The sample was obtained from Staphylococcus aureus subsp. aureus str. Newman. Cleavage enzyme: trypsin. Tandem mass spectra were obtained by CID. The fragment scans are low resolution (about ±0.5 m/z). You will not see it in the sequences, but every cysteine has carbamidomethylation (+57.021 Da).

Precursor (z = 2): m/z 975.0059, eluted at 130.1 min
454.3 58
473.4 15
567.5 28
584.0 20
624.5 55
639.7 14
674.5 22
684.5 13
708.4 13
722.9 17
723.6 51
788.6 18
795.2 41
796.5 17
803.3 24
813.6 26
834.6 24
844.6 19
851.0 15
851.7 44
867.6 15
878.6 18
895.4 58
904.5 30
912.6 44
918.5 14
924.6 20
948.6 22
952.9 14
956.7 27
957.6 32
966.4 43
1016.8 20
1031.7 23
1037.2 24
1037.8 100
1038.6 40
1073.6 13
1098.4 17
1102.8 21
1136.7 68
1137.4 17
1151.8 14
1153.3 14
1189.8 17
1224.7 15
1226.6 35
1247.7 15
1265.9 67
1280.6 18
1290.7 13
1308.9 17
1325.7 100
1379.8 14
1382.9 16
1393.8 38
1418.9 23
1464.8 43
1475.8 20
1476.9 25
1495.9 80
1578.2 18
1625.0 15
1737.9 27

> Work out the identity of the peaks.
454.3 is y4, 567.5 is y5 +I, 624.5 is y6 +G, 723.6 is y7 +V, 851.7 is y8 +Q, 1037.8 is y10 +AD, 1136.7 is y11 +V, 1265.9 is y12 +E, 1393.8 is y13 +Q, 1464.8 is y14 +A, 1578.2 is y15 +L, 684.5 is b7, 813.6 is b8 +E, 912.6 is b9 +V, 1226.6 is b12 +ADQ, 1325.7 is b13 +V, 1382.9 is b14 +G, 1495.9 is b15 +I, 1625.0 is b16 +E, 1737.9 is b17 +L, 834.6 is y8-NH3, 948.6 is y9-H2O, 1247.7 is y12-H2O, 796.5 is b8-NH3, 966.4 is parent-H2O 2+, 1038.6 is y10 13C

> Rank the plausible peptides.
{"GNEALAQEVADQVGIELGK(+8.01)": "firm, 99%"}

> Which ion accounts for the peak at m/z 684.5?
m/z 684.5 is labelled b7, which refers to the first 7 residues (GNEALAQ), charge 1+.

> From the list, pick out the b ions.
b7, b8, b9, b12, b13, b14, b15, b16 and b17.